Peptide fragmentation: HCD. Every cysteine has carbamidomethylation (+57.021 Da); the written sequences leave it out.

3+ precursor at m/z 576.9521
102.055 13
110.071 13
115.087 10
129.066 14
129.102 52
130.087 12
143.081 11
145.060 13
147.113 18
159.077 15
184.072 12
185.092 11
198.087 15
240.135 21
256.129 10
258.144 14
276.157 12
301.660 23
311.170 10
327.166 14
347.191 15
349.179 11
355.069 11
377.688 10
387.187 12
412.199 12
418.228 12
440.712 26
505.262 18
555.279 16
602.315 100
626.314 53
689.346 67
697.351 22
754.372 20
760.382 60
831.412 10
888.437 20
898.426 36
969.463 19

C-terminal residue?
Lysine [K].

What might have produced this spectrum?
1) KEEPAAAGSGAASPSAAEK	99%

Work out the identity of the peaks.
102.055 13 imm. E
110.071 13 ?
115.087 10 AA-CO internal
129.066 14 AG internal
129.102 52 y(1)-H2O
130.087 12 y(1)-NH3
143.081 11 AA internal
145.060 13 GS internal
147.113 18 y(1)
159.077 15 AS internal
184.072 12 ?
185.092 11 b(3)-H2O 2+
198.087 15 ?
240.135 21 b(2)-H2O
256.129 10 ASP internal
258.144 14 b(2)
276.157 12 y(2)
301.660 23 y(6) 2+
311.170 10 PAAA internal
327.166 14 AASP internal
347.191 15 y(3)
349.179 11 b(7) 2+
355.069 11 ?
377.688 10 b(8) 2+
387.187 12 b(3)
412.199 12 b(9)-H2O 2+
418.228 12 y(4)
440.712 26 b(10)-H2O 2+
505.262 18 y(5)
555.279 16 b(5)
602.315 100 y(6)
626.314 53 b(6)
689.346 67 y(7)
697.351 22 b(7)
754.372 20 b(8)
760.382 60 y(8)
831.412 10 y(9)
888.437 20 y(10)
898.426 36 b(10)
969.463 19 b(11)